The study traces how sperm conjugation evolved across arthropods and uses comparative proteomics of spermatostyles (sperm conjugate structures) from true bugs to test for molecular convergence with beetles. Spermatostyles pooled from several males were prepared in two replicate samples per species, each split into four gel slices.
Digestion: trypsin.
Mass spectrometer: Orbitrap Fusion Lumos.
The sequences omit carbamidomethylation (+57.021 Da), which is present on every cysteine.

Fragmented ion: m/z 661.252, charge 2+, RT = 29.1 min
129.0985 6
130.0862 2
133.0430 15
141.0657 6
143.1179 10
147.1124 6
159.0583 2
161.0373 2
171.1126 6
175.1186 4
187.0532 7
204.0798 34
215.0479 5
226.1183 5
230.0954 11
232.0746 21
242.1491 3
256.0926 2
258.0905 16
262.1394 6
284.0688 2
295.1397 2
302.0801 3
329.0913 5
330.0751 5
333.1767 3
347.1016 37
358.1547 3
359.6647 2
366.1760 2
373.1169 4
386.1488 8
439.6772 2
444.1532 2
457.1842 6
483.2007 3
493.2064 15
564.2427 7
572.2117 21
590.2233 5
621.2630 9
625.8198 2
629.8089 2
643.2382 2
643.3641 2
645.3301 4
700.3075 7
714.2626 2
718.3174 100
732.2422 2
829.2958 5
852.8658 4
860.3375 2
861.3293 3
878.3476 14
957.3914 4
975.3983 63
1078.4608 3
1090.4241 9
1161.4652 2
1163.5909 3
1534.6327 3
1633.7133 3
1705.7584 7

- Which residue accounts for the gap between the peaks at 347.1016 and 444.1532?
  The match is proline (P): gap 97.0516, residue mass 97.0528.

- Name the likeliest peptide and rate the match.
  CADPCPGACADK (prob. 99%)

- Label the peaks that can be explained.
  718.3174 y7 | 975.3983 y9 | 347.1016 b3 | 204.0798 a2 | 232.0746 b2 | 572.2117 internal PGACAD | 258.0905 internal PC | 133.0430 a1 | 493.2064 y4 | 878.3476 y8 | 230.0954 internal PC-CO | 621.2630 y6 | 1090.4241 y10 | 386.1488 internal CPGA | 564.2427 y5 | 700.3075 y7-H2O | 147.1124 y1 | 262.1394 y2 | 457.1842 internal PGACA | 329.0913 b3-H2O | 226.1183 internal PGA | 829.2958 b8 | 957.3914 y9-H2O | 373.1169 internal DPC | 333.1767 y3 | 861.3293 y8-NH3 | 483.2007 internal PCPGA | 860.3375 y8-H2O | 130.0862 y1-NH3 | 439.6772 y8²⁺ | 1161.4652 y11 | 444.1532 b4 | 359.6647 y7²⁺

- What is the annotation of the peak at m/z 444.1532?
  It is b4 at m/z 444.1532: the first 4 residues (CADP), charge 1+.

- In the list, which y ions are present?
  y1, y2, y3, y4, y5, y6, y7, y8, y9, y10 and y11.

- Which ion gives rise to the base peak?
  Assignment for m/z 718.3174: y7, i.e. the last 7 residues (PGACADK), charge 1+.

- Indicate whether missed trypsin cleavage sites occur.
  None.